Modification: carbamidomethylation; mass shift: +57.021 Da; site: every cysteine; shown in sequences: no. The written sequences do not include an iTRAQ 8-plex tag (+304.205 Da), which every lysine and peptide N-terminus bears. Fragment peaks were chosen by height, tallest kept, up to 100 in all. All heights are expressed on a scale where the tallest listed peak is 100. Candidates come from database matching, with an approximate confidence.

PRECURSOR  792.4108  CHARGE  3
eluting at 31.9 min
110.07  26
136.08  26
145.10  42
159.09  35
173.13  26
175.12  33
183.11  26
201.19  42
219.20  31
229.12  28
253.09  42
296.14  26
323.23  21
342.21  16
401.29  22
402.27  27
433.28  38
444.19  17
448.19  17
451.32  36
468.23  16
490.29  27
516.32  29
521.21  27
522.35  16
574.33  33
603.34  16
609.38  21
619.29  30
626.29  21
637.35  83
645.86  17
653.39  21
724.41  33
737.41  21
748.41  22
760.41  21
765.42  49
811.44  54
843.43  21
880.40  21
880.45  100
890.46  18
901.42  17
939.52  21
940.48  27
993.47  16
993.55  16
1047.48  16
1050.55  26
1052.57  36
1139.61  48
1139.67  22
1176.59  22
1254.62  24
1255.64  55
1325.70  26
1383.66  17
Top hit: QGFQDIGAN(deam)SLQSAHDLLR [medium] or QGFQDIGANSLQSAHDLLR via the M+1 peak [very low] or QGFQDIGANSLQ(deam)SAHDLLR [very low]
Explained peaks under the best match:
- y1, 175.12
- y3, 401.29
- y4, 516.32
- y6, 724.41
- y7, 811.44
- y8, 939.52
- y9, 1052.57
- y10, 1139.61
- y11, 1254.62
- y12, 1325.70
- y14^2+, 748.41
- b2, 490.29
- b3, 637.35
- b4, 765.42
- b5, 880.45
- b7, 1050.55
- H immonium, 110.07

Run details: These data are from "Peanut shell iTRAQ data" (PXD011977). Sample species: Arachis hypogaea. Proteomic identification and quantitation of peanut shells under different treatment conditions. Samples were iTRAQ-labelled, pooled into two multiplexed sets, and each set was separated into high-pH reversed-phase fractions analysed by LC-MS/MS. Digestion of the proteins employed trypsin. MS instrument: TripleTOF 5600.